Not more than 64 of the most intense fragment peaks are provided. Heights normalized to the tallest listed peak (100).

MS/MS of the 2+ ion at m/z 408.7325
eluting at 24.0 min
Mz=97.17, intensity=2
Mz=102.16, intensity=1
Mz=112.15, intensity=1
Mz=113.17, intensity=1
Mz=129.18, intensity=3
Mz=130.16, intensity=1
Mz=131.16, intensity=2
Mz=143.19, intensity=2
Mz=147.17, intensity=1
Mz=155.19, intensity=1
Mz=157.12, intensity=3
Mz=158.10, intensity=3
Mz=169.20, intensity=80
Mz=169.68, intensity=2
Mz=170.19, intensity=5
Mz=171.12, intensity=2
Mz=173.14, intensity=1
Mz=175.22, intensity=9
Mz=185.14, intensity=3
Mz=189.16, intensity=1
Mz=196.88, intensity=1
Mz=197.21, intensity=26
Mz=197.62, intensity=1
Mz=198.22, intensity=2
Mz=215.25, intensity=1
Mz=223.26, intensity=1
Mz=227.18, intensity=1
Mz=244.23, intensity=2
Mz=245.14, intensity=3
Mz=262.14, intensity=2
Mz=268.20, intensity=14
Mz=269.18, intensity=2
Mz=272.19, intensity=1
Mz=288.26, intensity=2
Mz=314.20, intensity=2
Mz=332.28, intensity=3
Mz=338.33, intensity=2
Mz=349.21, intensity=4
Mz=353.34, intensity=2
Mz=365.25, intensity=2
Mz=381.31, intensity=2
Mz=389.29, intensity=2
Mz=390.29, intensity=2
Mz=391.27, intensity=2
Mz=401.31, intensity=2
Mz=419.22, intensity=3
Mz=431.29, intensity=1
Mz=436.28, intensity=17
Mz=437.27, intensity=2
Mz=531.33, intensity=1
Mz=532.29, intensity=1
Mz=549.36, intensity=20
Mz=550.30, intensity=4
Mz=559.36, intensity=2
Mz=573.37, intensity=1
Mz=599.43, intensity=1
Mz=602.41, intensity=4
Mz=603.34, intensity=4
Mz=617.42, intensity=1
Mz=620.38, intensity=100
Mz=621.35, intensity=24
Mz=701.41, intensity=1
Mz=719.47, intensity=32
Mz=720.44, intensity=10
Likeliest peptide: PVALSSSR (very high, 99%)
Mods: none | Theoretical neutral mass: 815.4501 Da | Bond coverage: 6 of 7 | Protein match: Serine/arginine repetitive matrix protein 2 (Srrm2, Q8BTI8) | Specificity: one end was not made by the enzyme
Ions assigned:
ion	m/z
y1-H2O	157.12
y1-NH3	158.10
a2	169.20
y1	175.22
b2	197.21
y2-NH3	245.14
b3	268.20
y3-NH3	332.28
y3	349.21
a4	353.34
y4-NH3	419.22
y4	436.28
y4 isotope	437.27
y5	549.36
y5 isotope	550.30
y6-H2O	602.41
y6	620.38
y6 isotope	621.35
y7	719.47
y7 isotope	720.44

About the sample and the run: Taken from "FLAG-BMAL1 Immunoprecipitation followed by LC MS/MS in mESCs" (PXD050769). The sample derives from Mus musculus. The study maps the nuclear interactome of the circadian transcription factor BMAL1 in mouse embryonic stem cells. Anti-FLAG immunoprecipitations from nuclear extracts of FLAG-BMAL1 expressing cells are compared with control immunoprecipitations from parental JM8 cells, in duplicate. Protease used: trypsin. Which instrument and fragmentation? LTQ Orbitrap and HCD. Fragment m/z values are accurate only to about 0.5.